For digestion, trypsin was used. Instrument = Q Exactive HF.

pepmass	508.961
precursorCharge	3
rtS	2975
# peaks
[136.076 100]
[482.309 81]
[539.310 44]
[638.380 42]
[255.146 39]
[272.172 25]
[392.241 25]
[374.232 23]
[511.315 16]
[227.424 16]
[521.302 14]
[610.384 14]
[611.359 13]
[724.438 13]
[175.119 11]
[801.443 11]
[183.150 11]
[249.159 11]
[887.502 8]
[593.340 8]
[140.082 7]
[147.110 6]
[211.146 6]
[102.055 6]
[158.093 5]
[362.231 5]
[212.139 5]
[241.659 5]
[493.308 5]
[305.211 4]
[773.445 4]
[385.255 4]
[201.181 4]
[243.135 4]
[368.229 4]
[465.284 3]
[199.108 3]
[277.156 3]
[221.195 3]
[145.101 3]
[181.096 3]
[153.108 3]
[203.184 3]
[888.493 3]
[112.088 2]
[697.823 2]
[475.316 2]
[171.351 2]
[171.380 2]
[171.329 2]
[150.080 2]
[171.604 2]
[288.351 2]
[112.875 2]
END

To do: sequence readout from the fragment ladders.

Given a precursor m/z of 508.961 and a charge of 3+, the neutral mass equals 1523.861 Da.

Starting from water plus a proton (19.018), the y series reads from the C-terminus:
y1 175.119: +156.101 = R
y2 272.172: +97.053 = P
y3 385.255: +113.083 = L/I
y4 482.309: +97.054 = P
y5 611.359: +129.050 = E
y6 724.438: +113.079 = L/I
y7 887.502: +163.064 = Y
MH+ minus the last y ion: 637.37 = a mass that would fit F + W, after taking off the terminal +304.21

We read the b series from the N-terminus, starting from a proton (1.007):
b1 392.241: +391.234 = S with the terminal +304.21
b2 539.310: +147.069 = F
b3 638.380: +99.070 = V
b4 801.443: +163.063 = Y

Calculated mass 1523.865 Da; matched peptide (+304.21)-SFVYLEPLPR. The mass differences alone cannot distinguish L from I.

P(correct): 99%
Annotated peaks: 136.076 -> Y immonium; 482.309 -> y4; 539.310 -> b2; 638.380 -> b3; 255.146 -> y2-NH3; 272.172 -> y2; 392.241 -> b1; 511.315 -> a2; 521.302 -> b2-H2O; 610.384 -> a3; 611.359 -> y5; 724.438 -> y6; 175.119 -> y1; 801.443 -> b4; 183.150 -> PL-CO internal; 249.159 -> YL-CO internal; 887.502 -> y7; 593.340 -> y5-H2O; 211.146 -> PL internal; 102.055 -> E immonium; 158.093 -> y1-NH3; 241.659 -> y4++; 305.211 -> tag ion; 773.445 -> a4; 385.255 -> y3; 243.135 -> LE internal; 368.229 -> y3-NH3; 465.284 -> y4-NH3; 277.156 -> YL internal; 112.088 -> R-NH3 immonium